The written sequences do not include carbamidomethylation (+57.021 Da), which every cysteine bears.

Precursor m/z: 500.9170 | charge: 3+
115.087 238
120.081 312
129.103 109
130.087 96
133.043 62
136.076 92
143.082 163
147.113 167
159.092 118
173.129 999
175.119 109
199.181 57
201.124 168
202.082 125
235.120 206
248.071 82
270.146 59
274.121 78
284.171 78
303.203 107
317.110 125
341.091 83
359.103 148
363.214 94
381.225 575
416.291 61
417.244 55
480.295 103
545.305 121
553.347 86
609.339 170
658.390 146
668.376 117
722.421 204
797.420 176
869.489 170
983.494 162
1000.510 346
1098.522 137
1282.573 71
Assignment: AAESCLFIEVPHK - high, 90%
PTMs: only the fixed ones
Calculated mass: 1499.7443 Da
Bond coverage: 8 of 12
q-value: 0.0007
Organism: Sordaria macrospora
Precursor neutral mass: 1499.729 Da
Matched peaks:
ion	m/z
a2	115.087
Imm-F	120.081
y1-H2O	129.103
y1-NH3	130.087
Imm-C(cam)	133.043
b2	143.082
y1	147.113
y2	284.171
y3-H2O	363.214
y3	381.225
y4	480.295
y5	609.339
y6	722.421
y7	869.489

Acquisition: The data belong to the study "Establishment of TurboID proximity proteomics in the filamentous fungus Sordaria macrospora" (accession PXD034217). Origin (species): Sordaria macrospora. Digested with trypsin. Acquisition instrument: Q Exactive HF. Note that fragments of known charge are reported as if singly charged.